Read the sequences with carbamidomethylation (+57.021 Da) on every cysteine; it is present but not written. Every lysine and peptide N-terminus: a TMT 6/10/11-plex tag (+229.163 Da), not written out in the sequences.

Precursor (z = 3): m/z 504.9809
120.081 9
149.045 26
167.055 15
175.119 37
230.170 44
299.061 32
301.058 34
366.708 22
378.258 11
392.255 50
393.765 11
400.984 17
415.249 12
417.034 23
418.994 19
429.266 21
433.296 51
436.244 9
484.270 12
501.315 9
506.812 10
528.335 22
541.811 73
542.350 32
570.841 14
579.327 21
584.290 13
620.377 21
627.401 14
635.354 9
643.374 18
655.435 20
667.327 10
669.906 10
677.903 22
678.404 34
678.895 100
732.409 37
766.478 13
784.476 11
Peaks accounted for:
175.119 → y_1
501.315 → y_5
429.266 → b_3
393.765 → b_4++
506.812 → b_6++
570.841 → b_8++
620.377 → b_9++
669.906 → b_10++
230.170 → tag ion
Candidate: AAGKPEAGVVR
ID confidence: highly likely, 90%
PTMs: only the fixed ones
Chemical formula: C61[13C]8H119N17[15N]2O18
Neutral mass: 1511.921 Da
Likely also present: GQIVRPSDGK/3 at m/z 505.64, with b_2 415.249, y_2 433.296, b_3 528.335, b_4 627.401, y_4 635.354, y_5 732.409

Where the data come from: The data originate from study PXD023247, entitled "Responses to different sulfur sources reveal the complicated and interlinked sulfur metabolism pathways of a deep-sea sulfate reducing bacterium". This one is from Oceanidesulfovibrio marinus. The digesting enzyme was trypsin. Fragmentation: HCD; instrument: Q Exactive Plus.